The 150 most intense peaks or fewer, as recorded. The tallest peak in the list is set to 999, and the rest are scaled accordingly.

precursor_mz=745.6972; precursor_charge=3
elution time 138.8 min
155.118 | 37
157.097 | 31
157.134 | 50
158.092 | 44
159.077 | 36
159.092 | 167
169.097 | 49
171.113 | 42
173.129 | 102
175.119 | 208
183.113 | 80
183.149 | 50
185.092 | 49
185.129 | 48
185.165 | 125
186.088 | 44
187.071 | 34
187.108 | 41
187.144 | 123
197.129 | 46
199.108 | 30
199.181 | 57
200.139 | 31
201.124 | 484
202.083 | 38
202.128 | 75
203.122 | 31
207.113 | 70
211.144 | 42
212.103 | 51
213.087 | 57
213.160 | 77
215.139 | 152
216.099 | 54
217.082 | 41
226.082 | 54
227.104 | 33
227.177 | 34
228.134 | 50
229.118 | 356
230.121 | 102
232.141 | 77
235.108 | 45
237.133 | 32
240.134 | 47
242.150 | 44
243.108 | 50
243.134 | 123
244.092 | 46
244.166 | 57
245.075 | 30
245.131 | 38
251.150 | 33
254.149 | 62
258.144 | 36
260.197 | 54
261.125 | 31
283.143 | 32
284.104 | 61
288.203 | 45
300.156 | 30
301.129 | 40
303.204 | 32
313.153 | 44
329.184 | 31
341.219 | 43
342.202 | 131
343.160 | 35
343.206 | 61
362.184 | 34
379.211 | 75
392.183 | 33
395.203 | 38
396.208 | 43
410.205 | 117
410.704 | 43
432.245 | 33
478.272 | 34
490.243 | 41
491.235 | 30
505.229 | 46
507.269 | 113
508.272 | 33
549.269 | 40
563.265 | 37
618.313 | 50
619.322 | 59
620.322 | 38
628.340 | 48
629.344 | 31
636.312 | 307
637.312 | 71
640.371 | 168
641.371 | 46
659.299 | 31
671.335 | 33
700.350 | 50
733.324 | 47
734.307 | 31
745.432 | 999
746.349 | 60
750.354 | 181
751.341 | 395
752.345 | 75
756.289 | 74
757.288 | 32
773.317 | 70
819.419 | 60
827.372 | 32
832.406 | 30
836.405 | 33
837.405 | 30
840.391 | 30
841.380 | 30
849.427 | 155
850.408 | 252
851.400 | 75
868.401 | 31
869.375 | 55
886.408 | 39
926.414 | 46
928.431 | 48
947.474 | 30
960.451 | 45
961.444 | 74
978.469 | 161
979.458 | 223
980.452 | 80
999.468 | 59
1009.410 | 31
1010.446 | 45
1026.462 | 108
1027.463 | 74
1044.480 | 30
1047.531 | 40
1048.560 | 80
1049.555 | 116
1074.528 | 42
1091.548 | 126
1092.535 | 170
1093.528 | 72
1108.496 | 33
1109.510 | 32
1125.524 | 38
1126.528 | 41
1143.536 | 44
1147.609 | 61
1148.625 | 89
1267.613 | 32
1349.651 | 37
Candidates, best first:
1) WNTENQLGTVIEVN[Deamidated]EQFGR - 95%
Modifications: deamidation on N14 | Chemical formula: C97H147N27O34 | Monoisotopic mass: 2234.0604 Da | Mass error: +4.2 ppm | Cleavages seen: 13 of 18 | Protein match: Probable voltage-dependent anion-selective channel (vdac-1, Q21752) | Species: Caenorhabditis elegans | Precursor neutral mass: 2234.070 Da | Order taken from the database: W1-N2, T3-Q6, G8-T9
Assigned peaks: y1-NH3 158.092 | immonium W 159.092 | y1 175.119 | y2 232.141 | int GTV-H2O 240.134 | int GTV 258.144 | b2-NH3 284.104 | b2 301.129 | int VIE 342.202 | int VIE+i 343.206 | y3-NH3 362.184 | y3 379.211 | y4-NH3 490.243 | y4 507.269 | y4+i 508.272 | y5 636.312 | y5+i 637.312 | y6-H2O 733.324 | y6-NH3 734.307 | y6 751.341 | y6+i 752.345 | b6 773.317 | y7 850.408 | b7-H2O 868.401 | b7-NH3 869.375 | b7 886.408 | y8-H2O 961.444 | y8 979.458 | b9-H2O 1026.462 | b9-H2O+i 1027.463 | b9 1044.480 | y9-H2O 1074.528 | y9 1092.535 | b10-NH3 1126.528 | b10 1143.536

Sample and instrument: The study's record names Caenorhabditis elegans and Homo sapiens. Enzyme used for proteolysis: trypsin. The instrument in this experiment was Q Exactive HF; ions were fragmented by HCD.